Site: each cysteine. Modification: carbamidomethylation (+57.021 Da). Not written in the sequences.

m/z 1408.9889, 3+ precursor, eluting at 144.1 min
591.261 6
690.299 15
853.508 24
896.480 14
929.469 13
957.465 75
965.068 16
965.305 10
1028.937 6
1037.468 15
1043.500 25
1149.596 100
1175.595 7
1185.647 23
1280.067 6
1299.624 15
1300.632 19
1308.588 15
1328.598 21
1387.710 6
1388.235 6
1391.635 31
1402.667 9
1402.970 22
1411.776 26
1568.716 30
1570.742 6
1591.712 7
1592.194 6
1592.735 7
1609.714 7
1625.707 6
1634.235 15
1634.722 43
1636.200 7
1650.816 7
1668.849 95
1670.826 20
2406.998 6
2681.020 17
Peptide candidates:
  ERSTSEPAVPPEEAEPHTEPEEQVPVEAEPQNIEDEAK isolated at M+1: 0.60
Observed mass: 4223.945 Da (M+1 peak)
Peak identities: 591.261 = y5, 1043.500 = y9, 1568.716 = y14, 1634.235 = y29++, 690.299 = b6, 957.465 = b9, 1609.714 = b15, 1037.468 = b19++, 1328.598 = b24++, 1650.816 = y15-NH3, 1625.707 = y29-NH3++, 1391.635 = b13-H2O, 1591.712 = b15-H2O, 1592.735 = b15-NH3, 929.469 = a9, 1402.667 = precursor-H2O+++, 1402.970 = precursor-NH3+++, 1634.722 = y29++ M+1

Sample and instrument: The sample is from Homo sapiens. Conditions of this sample: material: cell line; strain: A2780CP70. Cleavage enzyme: trypsin. Tandem mass spectra were obtained by HCD.